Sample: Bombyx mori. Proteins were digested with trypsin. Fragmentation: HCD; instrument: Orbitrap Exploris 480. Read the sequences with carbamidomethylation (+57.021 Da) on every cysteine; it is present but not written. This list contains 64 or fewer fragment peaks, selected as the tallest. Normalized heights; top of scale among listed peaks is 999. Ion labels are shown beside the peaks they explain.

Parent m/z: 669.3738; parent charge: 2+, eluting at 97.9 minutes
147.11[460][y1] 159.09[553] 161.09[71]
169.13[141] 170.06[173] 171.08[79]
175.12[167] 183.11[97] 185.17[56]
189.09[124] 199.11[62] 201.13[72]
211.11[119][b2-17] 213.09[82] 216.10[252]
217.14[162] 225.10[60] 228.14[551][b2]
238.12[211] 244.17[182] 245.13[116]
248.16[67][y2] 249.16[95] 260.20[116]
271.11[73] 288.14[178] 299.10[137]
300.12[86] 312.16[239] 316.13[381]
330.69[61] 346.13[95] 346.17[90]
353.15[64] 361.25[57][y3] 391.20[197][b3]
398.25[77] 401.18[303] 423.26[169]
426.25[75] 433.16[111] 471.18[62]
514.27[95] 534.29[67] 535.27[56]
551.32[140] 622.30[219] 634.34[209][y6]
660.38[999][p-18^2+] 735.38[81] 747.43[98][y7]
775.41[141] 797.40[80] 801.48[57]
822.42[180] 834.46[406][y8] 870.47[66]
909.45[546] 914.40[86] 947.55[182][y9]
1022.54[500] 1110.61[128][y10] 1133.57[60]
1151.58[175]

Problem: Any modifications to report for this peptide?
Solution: No modifications to list.

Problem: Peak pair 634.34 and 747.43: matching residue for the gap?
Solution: gap=113.09; residue=leucine or isoleucine (L/I); residue mass=113.08

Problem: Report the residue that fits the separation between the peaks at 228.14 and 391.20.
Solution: A gap of 163.06 fits tyrosine (Y), residue mass 163.06.

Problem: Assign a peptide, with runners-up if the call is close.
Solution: LNYLSIGSELTK
Confidence: almost certain, 99%
Likely interfering peptide: WEISSISWSSR [z=2] - 175.12 = y1, 316.13 = b2, 622.30 = y5, 735.38 = y6, 822.42 = y7, 909.45 = y8, 1022.54 = y9, 1151.58 = y10